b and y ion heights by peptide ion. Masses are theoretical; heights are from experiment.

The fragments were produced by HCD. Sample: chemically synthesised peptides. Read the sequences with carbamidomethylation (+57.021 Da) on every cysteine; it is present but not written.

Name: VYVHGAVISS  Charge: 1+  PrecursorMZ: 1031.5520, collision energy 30
263.139 15 b2
499.266 35 b4
556.288 29 b5
627.325 100 b6
670.352 34 y7
726.393 98 b7
769.420 8 y8
839.477 37 b8
926.509 8 b9

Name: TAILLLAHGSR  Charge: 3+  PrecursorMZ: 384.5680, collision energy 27
173.092 62 b2
175.119 4 y1
228.619 21 y4(2+)
262.151 2 y2
264.138 20 y5(2+)
286.176 10 b3
319.172 27 y3
320.680 46 y6(2+)
377.222 90 y7(2+)
399.260 2 b4
433.764 100 y8(2+)
456.231 50 y4
490.306 54 y9(2+)
512.344 1 b5
525.825 14 y10(2+)
527.268 90 y5
640.353 86 y6
753.437 62 y7
866.521 13 y8

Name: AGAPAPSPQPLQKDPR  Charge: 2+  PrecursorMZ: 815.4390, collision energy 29
175.119 2 y1
272.172 100 y2
297.156 6 b4
368.193 8 b5
539.804 3 y9(2+)
552.278 3 b7
631.846 15 y11(2+)
643.352 1 y5
667.365 1 y12(2+)
715.891 22 y13(2+)
751.410 4 y14(2+)
777.389 3 b9
853.489 7 y7
1078.600 13 y9
1115.584 1 b12
1165.632 3 y10
1262.685 20 y11
1333.722 3 y12
1358.706 34 b14
1430.775 1 y13

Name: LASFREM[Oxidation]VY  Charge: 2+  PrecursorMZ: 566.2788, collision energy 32
182.081 36 y1
185.128 49 b2
272.160 10 b3
281.150 10 y2
426.208 9 b7(2+)
475.742 2 b8(2+)
575.330 4 b5
704.373 7 b6
713.329 7 y5
851.408 32 b7
860.397 14 y6
947.429 100 y7
950.476 16 b8
1018.466 42 y8

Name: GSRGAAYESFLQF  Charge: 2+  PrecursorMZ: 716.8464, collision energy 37
166.086 43 y1
294.145 22 y2
301.162 10 b3
332.164 3 b7(2+)
358.183 1 b4
396.685 4 b8(2+)
407.229 3 y3
429.220 10 b5
440.201 9 b9(2+)
500.258 22 b6
513.736 1 b10(2+)
570.278 3 b11(2+)
663.321 31 b7
792.363 53 b8
879.396 82 b9
1026.464 100 b10
1139.548 29 b11
1267.607 3 b12

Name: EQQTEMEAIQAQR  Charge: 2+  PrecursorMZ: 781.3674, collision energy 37
175.119 32 y1
258.108 25 b2
303.178 15 y2
374.215 35 y3
386.167 8 b3
487.215 2 b4
502.273 60 y4
615.357 43 y5
616.257 2 b5
686.394 78 y6
815.437 71 y7
946.477 100 y8
1075.520 60 y9
1176.568 70 y10
1304.626 24 y11